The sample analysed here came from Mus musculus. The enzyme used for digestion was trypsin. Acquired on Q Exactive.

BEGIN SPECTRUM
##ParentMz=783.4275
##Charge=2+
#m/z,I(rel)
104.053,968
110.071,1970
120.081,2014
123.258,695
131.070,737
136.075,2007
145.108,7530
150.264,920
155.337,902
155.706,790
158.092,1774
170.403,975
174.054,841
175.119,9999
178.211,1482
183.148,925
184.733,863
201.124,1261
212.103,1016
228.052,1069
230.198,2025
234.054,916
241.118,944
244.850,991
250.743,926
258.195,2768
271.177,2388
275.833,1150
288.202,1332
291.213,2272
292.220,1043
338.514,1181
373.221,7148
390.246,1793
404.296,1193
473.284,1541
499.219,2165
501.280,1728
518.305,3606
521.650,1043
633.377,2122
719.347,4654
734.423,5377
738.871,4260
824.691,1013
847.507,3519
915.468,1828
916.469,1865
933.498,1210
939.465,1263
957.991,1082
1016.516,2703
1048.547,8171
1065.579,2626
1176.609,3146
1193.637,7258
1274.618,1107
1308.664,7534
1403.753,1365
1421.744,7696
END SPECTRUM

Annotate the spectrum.
104.053 [immonium M], 145.108 [tag ion], 158.092 [y1-NH3], 175.119 [y1], 230.198 [a1], 258.195 [b1], 271.177 [y2-NH3], 288.202 [y2], 373.221 [b2], 473.284 [a3], 501.280 [b3], 633.377 [y5], 719.347 [b4], 734.423 [y6], 847.507 [y7], 915.468 [b6-H2O], 916.469 [b6-H2O isotope], 1016.516 [b7-H2O], 1048.547 [y8-NH3], 1065.579 [y8], 1176.609 [y9-NH3], 1193.637 [y9], 1308.664 [y10]

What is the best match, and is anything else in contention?
(itraq4)-LDQW(diox)LTTMLLR (prob. 0.90)

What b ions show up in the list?
b1, b2, b3 and b4.

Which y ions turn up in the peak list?
y1, y2, y5, y6, y7, y8, y9 and y10.

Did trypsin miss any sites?
No missed cleavages.

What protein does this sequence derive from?
Alpha-soluble NSF attachment protein (Napa, Q9DB05), residues 272 to 282; number of other genes with the same peptide: 1.